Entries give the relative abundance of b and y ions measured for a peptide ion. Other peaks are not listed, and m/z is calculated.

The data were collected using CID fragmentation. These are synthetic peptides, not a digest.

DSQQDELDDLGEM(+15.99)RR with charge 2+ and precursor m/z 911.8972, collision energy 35
(331.125 2) <b3>
(331.220 2) <y2>
(446.719 7) <y7^2+>
(459.183 4) <b4>
(478.255 5) <y3>
(504.232 2) <y8^2+>
(560.774 3) <y9^2+>
(574.210 5) <b5>
(607.298 2) <y4>
(625.296 31) <y10^2+>
(664.320 3) <y5>
(703.253 10) <b6>
(777.404 52) <y6>
(810.868 7) <y13^2+>
(816.337 13) <b7>
(824.841 3) <b14^2+>
(854.384 100) <y14^2+>
(892.431 35) <y7>
(931.364 9) <b8>
(1007.457 1) <y8>
(1046.391 15) <b9>
(1120.542 2) <y9>
(1159.475 1) <b10>
(1249.584 3) <y10>
(1345.539 3) <b12>
(1364.611 1) <y11>
(1492.574 1) <b13>
(1492.670 1) <y12>
(1620.728 1) <y13>
(1648.676 2) <b14>

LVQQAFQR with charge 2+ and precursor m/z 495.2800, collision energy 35
(175.119 8) <y1>
(213.160 19) <b2>
(261.145 1) <y4^2+>
(303.178 20) <y2>
(325.174 1) <y5^2+>
(341.218 19) <b3>
(389.204 100) <y6^2+>
(438.738 10) <y7^2+>
(450.246 37) <y3>
(469.277 10) <b4>
(521.283 26) <y4>
(540.314 19) <b5>
(649.342 42) <y5>
(687.382 7) <b6>
(777.400 68) <y6>
(815.441 12) <b7>
(876.469 1) <y7>

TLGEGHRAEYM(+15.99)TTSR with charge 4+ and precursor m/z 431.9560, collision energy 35
(175.119 1) <y1>
(182.103 1) <y3^2+>
(215.139 19) <b2>
(232.627 1) <y4^2+>
(251.133 1) <b7^3+>
(262.151 2) <y2>
(272.160 1) <b3>
(274.812 1) <b8^3+>
(298.145 1) <b6^2+>
(306.145 1) <y5^2+>
(317.826 1) <b9^3+>
(363.199 3) <y3>
(372.181 1) <b10^3+>
(376.196 1) <b7^2+>
(377.513 1) <y9^3+>
(387.676 1) <y6^2+>
(401.203 1) <b4>
(411.714 12) <b8^2+>
(421.193 11) <b11^3+>
(423.200 100) <y10^3+>
(442.207 3) <y11^3+>
(452.197 1) <y7^2+>
(454.875 2) <b12^3+>
(458.225 1) <b5>
(464.246 5) <y4>
(476.236 1) <b9^2+>
(485.221 1) <y12^3+>
(488.558 1) <b13^3+>
(504.228 81) <y13^3+>
(541.923 4) <y14^3+>
(557.767 2) <b10^2+>
(565.767 1) <y9^2+>
(595.283 1) <b6>
(611.282 1) <y5>
(631.285 2) <b11^2+>
(634.296 1) <y10^2+>
(681.809 1) <b12^2+>
(727.328 1) <y12^2+>
(732.333 1) <b13^2+>
(755.839 1) <y13^2+>
(774.345 1) <y6>
(822.422 1) <b8>

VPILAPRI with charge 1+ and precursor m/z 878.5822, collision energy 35
(288.203 1) <y2>
(310.213 7) <b3>
(385.256 33) <y3>
(423.297 23) <b4>
(456.293 26) <y4>
(494.334 63) <b5>
(569.377 22) <y5>
(591.386 4) <b6>
(682.461 11) <y6>
(747.488 100) <b7>
(779.514 7) <y7>

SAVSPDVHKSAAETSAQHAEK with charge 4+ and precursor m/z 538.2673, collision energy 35
(159.076 9) <b2>
(174.100 1) <y3^2+>
(228.454 1) <y6^3+>
(242.629 1) <y4^2+>
(257.465 1) <y7^3+>
(258.145 9) <b3>
(276.155 1) <y2>
(291.147 1) <y8^3+>
(334.161 1) <y9^3+>
(342.177 1) <y6^2+>
(345.177 5) <b4>
(347.193 7) <y3>
(360.521 1) <b11^3+>
(384.200 1) <b12^3+>
(385.693 1) <y7^2+>
(397.196 1) <b8^2+>
(410.530 1) <y12^3+>
(427.214 1) <b13^3+>
(436.217 5) <y8^2+>
(442.230 1) <b5>
(453.228 2) <y13^3+>
(461.243 2) <b9^2+>
(484.251 4) <y4>
(498.915 48) <y14^3+>
(500.738 1) <y9^2+>
(504.759 3) <b10^2+>
(513.586 1) <b16^3+>
(531.938 48) <y15^3+>
(556.273 1) <b17^3+>
(557.257 1) <b6>
(570.280 5) <y16^3+>
(571.775 1) <y11^2+>
(575.796 1) <b12^2+>
(601.959 1) <b18^3+>
(602.631 100) <y17^3+>
(612.310 2) <y5>
(615.291 3) <y12^2+>
(625.638 7) <b19^3+>
(640.318 2) <b13^2+>
(656.325 1) <b7>
(668.652 30) <b20^3+>
(679.339 4) <y13^2+>
(683.347 2) <y6>
(688.343 10) <y20^3+>
(690.841 2) <b14^2+>
(734.357 16) <b15^2+>
(747.868 3) <y14^2+>
(770.379 2) <y7>
(793.384 1) <b8>
(797.403 1) <y15^2+>
(871.427 2) <y8>
(902.435 1) <b18^2+>
(903.442 9) <y17^2+>
(921.479 2) <b9>
(946.958 1) <y18^2+>
(1000.469 1) <y9>
(1032.011 1) <y20^2+>
(1071.506 1) <y10>
(1142.544 1) <y11>
(1150.585 1) <b12>

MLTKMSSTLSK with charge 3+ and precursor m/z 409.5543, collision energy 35
(147.113 1) <y1>
(174.118 1) <y3^2+>
(224.642 1) <y4^2+>
(234.145 1) <y2>
(237.641 1) <b4^2+>
(245.132 15) <b2>
(268.158 1) <y5^2+>
(303.161 1) <b5^2+>
(311.674 1) <y6^2+>
(346.180 1) <b3>
(346.677 4) <b6^2+>
(347.229 4) <y3>
(377.194 1) <y7^2+>
(390.193 1) <b7^2+>
(441.242 4) <y8^2+>
(448.277 3) <y4>
(474.274 3) <b4>
(491.766 100) <y9^2+>
(497.259 1) <b9^2+>
(535.309 4) <y5>
(540.775 1) <b10^2+>
(548.308 86) <y10^2+>
(605.315 1) <b5>
(622.341 4) <y6>
(692.347 1) <b6>
(753.381 6) <y7>
(779.379 1) <b7>
(880.427 1) <b8>
(881.476 1) <y8>
(982.524 1) <y9>
(993.511 1) <b9>

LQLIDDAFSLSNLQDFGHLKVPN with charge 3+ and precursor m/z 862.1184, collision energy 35
(242.150 2) <b2>
(285.684 1) <y5^2+>
(329.182 3) <y3>
(354.214 1) <y6^2+>
(355.234 17) <b3>
(456.259 3) <y8^2+>
(457.277 5) <y4>
(468.318 6) <b4>
(513.772 3) <y9^2+>
(570.361 4) <y5>
(583.345 5) <b5>
(634.343 5) <y11^2+>
(691.365 10) <y12^2+>
(698.372 8) <b6>
(707.420 3) <y6>
(734.881 24) <y13^2+>
(764.441 4) <y7>
(769.409 19) <b7>
(791.423 8) <y14^2+>
(834.939 44) <y15^2+>
(908.473 31) <y16^2+>
(911.510 5) <y8>
(916.477 6) <b8>
(1003.509 4) <b9>
(1007.997 4) <b18^2+>
(1026.537 2) <y9>
(1059.019 100) <y19^2+>
(1064.539 3) <b19^2+>
(1115.561 83) <y20^2+>
(1116.594 45) <b10>
(1128.587 8) <b20^2+>
(1154.595 5) <y10>
(1203.626 3) <b11>
(1226.647 1) <b22^2+>
(1236.132 9) <y22^2+>
(1267.679 1) <y11>
(1317.668 2) <b12>
(1381.722 5) <y12>
(1430.753 1) <b13>
(1468.754 1) <y13>
(1558.811 1) <b14>
(1668.870 1) <y15>
(1673.838 1) <b15>
(1886.976 1) <y17>

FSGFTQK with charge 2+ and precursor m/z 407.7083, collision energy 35
(147.113 2) <y1>
(235.108 36) <b2>
(262.147 1) <y4^2+>
(275.171 2) <y2>
(292.129 1) <b3>
(334.174 1) <y6^2+>
(376.219 7) <y3>
(439.198 2) <b4>
(523.287 5) <y4>
(540.245 1) <b5>
(580.309 100) <y5>
(667.341 28) <y6>
(668.304 15) <b6>

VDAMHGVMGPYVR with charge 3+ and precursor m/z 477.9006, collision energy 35
(137.597 1) <y2^2+>
(175.119 2) <y1>
(215.103 23) <b2>
(219.129 1) <y3^2+>
(267.655 36) <y4^2+>
(274.187 4) <y2>
(277.623 1) <b5^2+>
(286.140 3) <b3>
(296.166 30) <y5^2+>
(306.134 1) <b6^2+>
(355.668 17) <b7^2+>
(361.686 28) <y6^2+>
(411.221 1) <y7^2+>
(417.180 1) <b4>
(421.188 21) <b8^2+>
(437.251 16) <y3>
(439.731 1) <y8^2+>
(498.225 1) <b10^2+>
(508.261 9) <y9^2+>
(534.303 41) <y4>
(554.239 3) <b5>
(573.781 8) <y10^2+>
(591.325 57) <y5>
(611.261 10) <b6>
(629.291 1) <b12^2+>
(666.813 100) <y12^2+>
(710.329 22) <b7>
(722.365 30) <y6>
(821.434 1) <y7>
(841.370 13) <b8>
(878.455 4) <y8>
(898.391 10) <b9>
(1015.514 1) <y9>
(1146.555 1) <y10>
(1158.507 1) <b11>

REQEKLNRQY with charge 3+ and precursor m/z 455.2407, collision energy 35
(182.081 17) <y1>
(233.624 2) <y3^2+>
(272.130 1) <b4^2+>
(286.151 9) <b2>
(310.140 9) <y2>
(336.177 2) <b5^2+>
(347.188 13) <y5^2+>
(392.719 43) <b6^2+>
(411.235 7) <y6^2+>
(414.210 14) <b3>
(449.741 100) <b7^2+>
(466.241 13) <y3>
(475.756 2) <y7^2+>
(527.791 16) <b8^2+>
(539.786 12) <y8^2+>
(543.252 38) <b4>
(580.284 57) <y4>
(591.821 24) <b9^2+>
(604.307 8) <y9^2+>
(671.347 23) <b5>
(693.368 48) <y5>
(784.431 1) <b6>
(821.463 1) <y6>

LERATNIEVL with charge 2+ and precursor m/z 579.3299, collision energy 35
(231.170 9) <y2>
(243.134 2) <b2>
(286.164 1) <b5^2+>
(343.185 1) <b6^2+>
(360.213 3) <y3>
(399.235 2) <b3>
(464.248 21) <b8^2+>
(470.272 1) <b4>
(473.297 2) <y4>
(513.783 100) <b9^2+>
(522.788 1) <y9^2+>
(571.320 2) <b5>
(587.340 1) <y5>
(685.363 5) <b6>
(688.388 1) <y6>
(759.425 1) <y7>
(798.447 14) <b7>
(915.526 1) <y8>
(927.489 32) <b8>
(1026.558 5) <b9>
(1044.568 1) <y9>

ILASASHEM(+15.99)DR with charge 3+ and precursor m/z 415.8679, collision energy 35
(175.119 1) <y1>
(227.175 11) <b2>
(290.146 1) <y2>
(298.213 1) <b3>
(340.690 1) <b7^2+>
(352.145 1) <y5^2+>
(385.245 1) <b4>
(395.661 1) <y6^2+>
(405.211 1) <b8^2+>
(431.180 1) <y7^2+>
(437.181 1) <y3>
(456.282 1) <b5>
(474.696 4) <y8^2+>
(478.729 1) <b9^2+>
(510.214 100) <y9^2+>
(536.242 1) <b10^2+>
(543.314 1) <b6>
(566.224 1) <y4>
(566.756 13) <y10^2+>
(703.283 1) <y5>
(790.315 1) <y6>
(861.352 1) <y7>

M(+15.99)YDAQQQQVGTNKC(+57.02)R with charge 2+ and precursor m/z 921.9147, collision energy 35
(311.106 2) <b2>
(335.150 5) <y2>
(426.133 5) <b3>
(463.245 14) <y3>
(497.170 3) <b4>
(577.287 11) <y4>
(609.804 12) <y10^2+>
(625.229 8) <b5>
(673.833 17) <y11^2+>
(678.335 25) <y5>
(709.352 100) <y12^2+>
(735.357 79) <y6>
(753.287 3) <b6>
(754.844 10) <b13^2+>
(766.865 8) <y13^2+>
(834.425 35) <y7>
(848.397 18) <y14^2+>
(881.346 88) <b7>
(962.484 32) <y8>
(1009.404 15) <b8>
(1090.542 55) <y9>
(1108.473 19) <b9>
(1165.494 1) <b10>
(1218.601 37) <y10>
(1266.542 6) <b11>
(1346.659 9) <y11>
(1417.696 21) <y12>
(1508.680 4) <b13>
(1532.723 10) <y13>
(1668.710 8) <b14>